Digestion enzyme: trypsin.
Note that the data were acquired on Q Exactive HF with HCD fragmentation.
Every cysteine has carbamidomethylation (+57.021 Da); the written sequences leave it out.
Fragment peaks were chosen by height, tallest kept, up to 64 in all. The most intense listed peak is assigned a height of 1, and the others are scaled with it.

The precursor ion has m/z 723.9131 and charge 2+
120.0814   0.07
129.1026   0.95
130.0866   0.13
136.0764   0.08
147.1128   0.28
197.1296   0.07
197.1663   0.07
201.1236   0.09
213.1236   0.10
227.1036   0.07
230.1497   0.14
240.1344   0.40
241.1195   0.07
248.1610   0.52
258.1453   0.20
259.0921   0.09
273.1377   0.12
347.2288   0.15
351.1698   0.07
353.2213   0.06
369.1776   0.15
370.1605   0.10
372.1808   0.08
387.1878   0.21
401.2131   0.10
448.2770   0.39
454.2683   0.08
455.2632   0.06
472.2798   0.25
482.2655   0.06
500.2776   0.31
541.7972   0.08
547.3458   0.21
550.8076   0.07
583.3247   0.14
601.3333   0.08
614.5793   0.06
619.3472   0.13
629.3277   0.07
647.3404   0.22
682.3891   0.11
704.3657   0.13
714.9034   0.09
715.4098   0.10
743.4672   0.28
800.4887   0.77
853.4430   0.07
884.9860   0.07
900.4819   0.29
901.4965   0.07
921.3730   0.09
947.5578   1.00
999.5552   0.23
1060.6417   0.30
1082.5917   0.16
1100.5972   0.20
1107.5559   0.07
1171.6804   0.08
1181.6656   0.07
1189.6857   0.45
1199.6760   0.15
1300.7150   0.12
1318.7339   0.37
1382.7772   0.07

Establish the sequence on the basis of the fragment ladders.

With a charge of 2+, the precursor at m/z 723.9131 amounts to 1445.812 Da as a neutral molecule.

Take water plus a proton (19.018) as the start and read the y series from the C-terminus:
y1 147.1128: +128.0950 = K
y2 248.1610: +101.0482 = T
y3 347.2288: +99.0678 = V
y4 448.2770: +101.0482 = T
y5 547.3458: +99.0688 = V
y7 743.4672: +196.1214 = a gap that could be P + V
y8 800.4887: +57.0215 = G
y9 947.5578: +147.0691 = F
y10 1060.6417: +113.0839 = L/I
y11 1189.6857: +129.0440 = E
y12 1318.7339: +129.0482 = E
Interval from the last y ion to the full peptide (MH+): 128.09 = K

The b series goes from the N-terminus, and its starting value is a proton (1.007):
b2 258.1453: +257.1380 = a gap that could be E + K, or R + T
b3 387.1878: +129.0425 = E
b4 500.2776: +113.0898 = L/I
b5 647.3404: +147.0628 = F
b6 704.3657: +57.0253 = G
b8 900.4819: +196.1162 = a gap that could be P + V
b9 999.5552: +99.0733 = V
b10 1100.5972: +101.0420 = T
b11 1199.6760: +99.0788 = V
b12 1300.7150: +101.0390 = T
Step from the last b ion to MH+ less water: 128.09 = K

Result: KEELFG<gap 196.1162>VTVTK, incomplete where a mass is shown. Each L may be isoleucine.

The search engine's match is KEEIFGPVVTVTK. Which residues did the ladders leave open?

196.1162 Da is PV, whose residues add up to 196.121.
Whole peptide: calculated 1445.813 Da, measured 1445.812.

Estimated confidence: 99%
Annotation:
120.0814 imm F
129.1026 y1-18
130.0866 y1-17
147.1128 y1
197.1296 internal PV
201.1236 internal VT
230.1497 a2
240.1344 b2-18
241.1195 b2-17
248.1610 y2
258.1453 b2
259.0921 internal EE
347.2288 y3
353.2213 internal GPVV
369.1776 b3-18
370.1605 b3-17
387.1878 b3
401.2131 b7^2+
448.2770 y4
472.2798 a4
482.2655 b4-18
500.2776 b4
541.7972 b10-18^2+
547.3458 y5
550.8076 b10^2+
619.3472 a5
629.3277 b5-18
647.3404 b5
704.3657 b6
714.9034 p-18^2+
715.4098 p-18^2+ 13C
743.4672 y7
800.4887 y8
900.4819 b8
947.5578 y9
999.5552 b9
1060.6417 y10
1082.5917 b10-18
1100.5972 b10
1171.6804 y11-18
1181.6656 b11-18
1189.6857 y11
1199.6760 b11
1300.7150 b12
1318.7339 y12